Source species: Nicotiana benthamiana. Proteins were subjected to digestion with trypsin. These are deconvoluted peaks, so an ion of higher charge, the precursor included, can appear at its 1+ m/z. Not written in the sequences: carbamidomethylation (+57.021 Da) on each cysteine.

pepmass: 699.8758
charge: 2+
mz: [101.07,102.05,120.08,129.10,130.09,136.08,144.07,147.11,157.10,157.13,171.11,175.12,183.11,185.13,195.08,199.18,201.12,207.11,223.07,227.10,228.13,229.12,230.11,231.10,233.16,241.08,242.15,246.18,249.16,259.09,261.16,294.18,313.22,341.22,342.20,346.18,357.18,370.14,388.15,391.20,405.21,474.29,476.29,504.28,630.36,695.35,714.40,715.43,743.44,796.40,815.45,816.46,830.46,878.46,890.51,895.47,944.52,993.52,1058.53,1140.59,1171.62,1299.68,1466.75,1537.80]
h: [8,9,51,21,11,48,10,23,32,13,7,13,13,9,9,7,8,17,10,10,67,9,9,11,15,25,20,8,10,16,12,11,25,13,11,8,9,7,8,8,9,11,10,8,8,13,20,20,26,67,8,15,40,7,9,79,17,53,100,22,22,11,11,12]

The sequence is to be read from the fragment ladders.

At charge 2+, a precursor m/z of 699.8758 gives a neutral mass of 1397.737 Da.

From a start of water plus a proton (19.018), the y ions read from the C-terminal end:
y1 147.11: +128.09 = K
y2 294.18: +147.07 = F
y? 695.35: +401.17 = residues left unassigned
y? 796.40: +101.05 = T
y? 895.47: +99.07 = V
y? 1058.53: +163.06 = Y
y? 1171.62: +113.09 = L/I
y? 1299.68: +128.06 = a gap that may be Q, or A + G (this step gives no order)
Delta (MH+ - last y): 99.06 = V

Stepping through the b ions from the N-terminus, beginning from a proton (1.007):
b? 157.10: +156.09 = a gap that may be R, or G + V (this step gives no order)
b? 228.13: +71.03 = A
b? 341.22: +113.09 = L/I
b? 504.28: +163.06 = Y

b 157.10 plus y 1299.68 differs from the neutral mass plus two protons by 57.03 = G

Partial sequence: VGALYVT[401.17]FK. L = Leu or Ile.

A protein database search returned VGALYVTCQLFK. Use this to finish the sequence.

C[Carbamidomethyl]QL weighs 401.173, for the gap of 401.17.
Its calculated mass is 1397.738 Da, and the precursor gives 1397.737.

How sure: 0.99
Assignments: 147.11 = y1 | 294.18 = y2 | 695.35 = y5 | 796.40 = y6 | 895.47 = y7 | 1058.53 = y8 | 1171.62 = y9 | 1299.68 = y11 | 157.10 = b2 | 228.13 = b3 | 341.22 = b4 | 504.28 = b5 | 130.09 = y1-17 | 129.10 = a2 | 313.22 = a4 | 476.29 = a5 | 157.13 = int(AL-28) | 183.11 = int(VT-18) | 185.13 = int(AL) | 201.12 = int(VT) | 233.16 = int(LF-28) | 242.15 = int(QL) | 261.16 = int(LF) | 405.21 = int(GALY) | 101.07 = immonium Q | 120.08 = immonium F | 136.08 = immonium Y